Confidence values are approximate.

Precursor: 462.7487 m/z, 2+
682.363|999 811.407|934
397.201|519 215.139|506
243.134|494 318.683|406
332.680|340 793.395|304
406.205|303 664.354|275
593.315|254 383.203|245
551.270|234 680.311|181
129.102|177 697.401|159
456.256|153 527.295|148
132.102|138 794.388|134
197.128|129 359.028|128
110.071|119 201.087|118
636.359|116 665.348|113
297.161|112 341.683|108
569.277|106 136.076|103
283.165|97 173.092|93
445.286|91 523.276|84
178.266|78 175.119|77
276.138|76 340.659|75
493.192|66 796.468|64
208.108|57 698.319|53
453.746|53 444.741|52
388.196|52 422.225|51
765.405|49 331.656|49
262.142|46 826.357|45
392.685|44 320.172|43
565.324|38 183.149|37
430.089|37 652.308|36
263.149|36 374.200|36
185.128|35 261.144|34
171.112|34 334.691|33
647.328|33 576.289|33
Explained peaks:
* 132.10 = y1 +L
* 261.14 = y2 +E
* 682.36 = y6
* 341.68 = y6(2+)
* 811.41 = y7 +E
* 406.21 = y7(2+)
* 243.13 = b2 +LE
* 456.26 = b4 +GR
* 593.32 = b5 +H
* 297.16 = b5(2+)
* 664.35 = b6 +A
* 332.68 = b6(2+)
* 793.40 = b7 +E
* 397.20 = b7(2+)
* 576.29 = b5-NH3
* 647.33 = b6-NH3
* 388.20 = b7-H2O(2+)
* 215.14 = a2
* 565.32 = a5
* 636.36 = a6
* 765.41 = a7
* 453.75 = parent-H2O(2+)
* 173.09 = AE-CO internal
* 201.09 = AE internal
* 422.23 = GRHA internal
* 110.07 = imm(H)
Shortlist:
1) LEGRHAEL	99%
PTMs: none; Chemical formula: C39H65N13O13; Calculated monoisotopic mass: 923.4825 Da; Taxon: Homo sapiens; Neutral mass: 923.483 Da; Order taken from the database: G3-R4

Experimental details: Species sampled: Homo sapiens. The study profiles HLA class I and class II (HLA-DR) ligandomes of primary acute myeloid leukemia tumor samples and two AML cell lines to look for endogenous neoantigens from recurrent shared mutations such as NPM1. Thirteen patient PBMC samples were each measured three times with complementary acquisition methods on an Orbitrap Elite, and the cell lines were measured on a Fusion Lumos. Conditions of this sample: clinical group: acute myeloid leukemia; extract: HLA-bound peptides (immunoprecipitation). Protease digestion: not performed. The fragments were produced by HCD.